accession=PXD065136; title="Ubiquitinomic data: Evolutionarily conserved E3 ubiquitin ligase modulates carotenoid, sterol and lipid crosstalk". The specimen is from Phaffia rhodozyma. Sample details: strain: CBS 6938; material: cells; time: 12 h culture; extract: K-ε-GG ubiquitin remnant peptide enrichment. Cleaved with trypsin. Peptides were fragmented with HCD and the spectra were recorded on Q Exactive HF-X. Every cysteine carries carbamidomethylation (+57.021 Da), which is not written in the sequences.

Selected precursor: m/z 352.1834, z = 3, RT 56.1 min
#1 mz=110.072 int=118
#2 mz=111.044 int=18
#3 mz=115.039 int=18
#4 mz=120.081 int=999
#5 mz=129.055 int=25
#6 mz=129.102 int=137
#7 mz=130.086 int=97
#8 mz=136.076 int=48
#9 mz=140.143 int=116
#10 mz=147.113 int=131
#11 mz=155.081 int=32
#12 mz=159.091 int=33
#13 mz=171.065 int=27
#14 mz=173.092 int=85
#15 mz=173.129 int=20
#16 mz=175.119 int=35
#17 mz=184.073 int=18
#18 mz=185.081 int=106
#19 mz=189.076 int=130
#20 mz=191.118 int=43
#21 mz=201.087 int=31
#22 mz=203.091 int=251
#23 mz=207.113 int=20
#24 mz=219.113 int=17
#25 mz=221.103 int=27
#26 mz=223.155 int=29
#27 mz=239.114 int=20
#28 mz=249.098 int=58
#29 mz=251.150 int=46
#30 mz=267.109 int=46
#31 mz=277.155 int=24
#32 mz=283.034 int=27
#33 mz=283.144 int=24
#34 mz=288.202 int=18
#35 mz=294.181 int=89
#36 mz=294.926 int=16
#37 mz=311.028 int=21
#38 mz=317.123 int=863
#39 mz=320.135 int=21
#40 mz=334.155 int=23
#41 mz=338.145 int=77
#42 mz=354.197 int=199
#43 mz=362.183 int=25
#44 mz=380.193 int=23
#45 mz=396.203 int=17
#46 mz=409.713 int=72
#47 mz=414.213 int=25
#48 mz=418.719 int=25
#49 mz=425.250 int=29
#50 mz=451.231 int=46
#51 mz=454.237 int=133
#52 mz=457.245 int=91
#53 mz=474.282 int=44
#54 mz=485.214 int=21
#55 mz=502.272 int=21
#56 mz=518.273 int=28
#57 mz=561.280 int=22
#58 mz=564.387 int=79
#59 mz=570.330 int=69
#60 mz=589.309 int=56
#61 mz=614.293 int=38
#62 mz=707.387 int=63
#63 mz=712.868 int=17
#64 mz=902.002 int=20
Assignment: FAEHLYFK
Est. probability: 0.99
Modified residues: none
Elemental formula: C53H71N11O12
Calculated mass: 1053.5284 Da
Mass error: +0.0 ppm
Intensity explained: 57%
Cleavages seen: 7 of 7
Source protein: mitochondrial processing peptidase (A0A0F7SIP6)
Organism: Phaffia rhodozyma
Precursor neutral mass: 1053.528 Da
Cleavage: one end was not made by the enzyme
Stretches of unproven order: none
Annotation:
#1 mz=110.072 int=118 <immonium H>
#2 mz=111.044 int=18 <?>
#3 mz=115.039 int=18 <?>
#4 mz=120.081 int=999 <immonium F>
#5 mz=129.055 int=25 <?>
#6 mz=129.102 int=137 <y1-H2O>
#7 mz=130.086 int=97 <y1-NH3>
#8 mz=136.076 int=48 <immonium Y>
#9 mz=140.143 int=116 <?>
#10 mz=147.113 int=131 <y1>
#11 mz=155.081 int=32 <?>
#12 mz=159.091 int=33 <?>
#13 mz=171.065 int=27 <?>
#14 mz=173.092 int=85 <internal AE-CO>
#15 mz=173.129 int=20 <?>
#16 mz=175.119 int=35 <?>
#17 mz=184.073 int=18 <?>
#18 mz=185.081 int=106 <?>
#19 mz=189.076 int=130 <?>
#20 mz=191.118 int=43 <a2>
#21 mz=201.087 int=31 <internal AE>
#22 mz=203.091 int=251 <?>
#23 mz=207.113 int=20 <?>
#24 mz=219.113 int=17 <b2>
#25 mz=221.103 int=27 <?>
#26 mz=223.155 int=29 <internal HL-CO>
#27 mz=239.114 int=20 <internal EH-CO>
#28 mz=249.098 int=58 <internal EH-H2O>
#29 mz=251.150 int=46 <internal HL>
#30 mz=267.109 int=46 <internal EH>
#31 mz=277.155 int=24 <y2-NH3>
#32 mz=283.034 int=27 <?>
#33 mz=283.144 int=24 <?>
#34 mz=288.202 int=18 <?>
#35 mz=294.181 int=89 <y2>
#36 mz=294.926 int=16 <?>
#37 mz=311.028 int=21 <?>
#38 mz=317.123 int=863 <?>
#39 mz=320.135 int=21 <internal AEH-H2O>
#40 mz=334.155 int=23 <?>
#41 mz=338.145 int=77 <internal AEH>
#42 mz=354.197 int=199 <y5 2+>
#43 mz=362.183 int=25 <internal EHL-H2O>
#44 mz=380.193 int=23 <internal EHL>
#45 mz=396.203 int=17 <?>
#46 mz=409.713 int=72 <y6-H2O 2+>
#47 mz=414.213 int=25 <internal HLY>
#48 mz=418.719 int=25 <y6 2+>
#49 mz=425.250 int=29 <?>
#50 mz=451.231 int=46 <internal AEHL>
#51 mz=454.237 int=133 <y7 2+>
#52 mz=457.245 int=91 <y3>
#53 mz=474.282 int=44 <?>
#54 mz=485.214 int=21 <b4>
#55 mz=502.272 int=21 <?>
#56 mz=518.273 int=28 <?>
#57 mz=561.280 int=22 <internal HLYF>
#58 mz=564.387 int=79 <?>
#59 mz=570.330 int=69 <y4>
#60 mz=589.309 int=56 <?>
#61 mz=614.293 int=38 <?>
#62 mz=707.387 int=63 <y5>
#63 mz=712.868 int=17 <?>
#64 mz=902.002 int=20 <?>